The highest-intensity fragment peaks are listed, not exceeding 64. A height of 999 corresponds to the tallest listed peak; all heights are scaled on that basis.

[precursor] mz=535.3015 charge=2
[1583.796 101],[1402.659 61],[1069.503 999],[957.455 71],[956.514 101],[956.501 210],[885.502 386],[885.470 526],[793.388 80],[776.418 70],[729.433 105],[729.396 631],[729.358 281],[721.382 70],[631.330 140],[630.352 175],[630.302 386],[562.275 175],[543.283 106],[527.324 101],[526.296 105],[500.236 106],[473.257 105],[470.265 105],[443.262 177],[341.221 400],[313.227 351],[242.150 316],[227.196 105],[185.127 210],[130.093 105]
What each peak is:
y7	729.396
y9	885.470
b4	341.221
y6	630.302
a4	313.227
b3	242.150
b2	185.127
y5	543.283
y10-NH3^2	470.265
precursor-H2O^2	526.296
b6	527.324
y10	956.514
Proposed peptides:
1. LAGVVSATHSK - 99%
Precursor mass error: -4.0 ppm
Cleavages seen: 6 of 10
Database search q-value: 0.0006
Stretches of unproven order: A7-K11

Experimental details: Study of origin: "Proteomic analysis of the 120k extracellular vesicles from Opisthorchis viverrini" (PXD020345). Biological source: Opisthorchis viverrini. Experimental condition: material: 120k extracellular vesicles from adult worm excretory/secretory products; medium: RPMI 1640 with 1% glucose; extract: intravesicular cargo proteins (sonication release); fraction: gel slice 4. Proteolytic enzyme: trypsin. The spectra were recorded on TripleTOF 6600.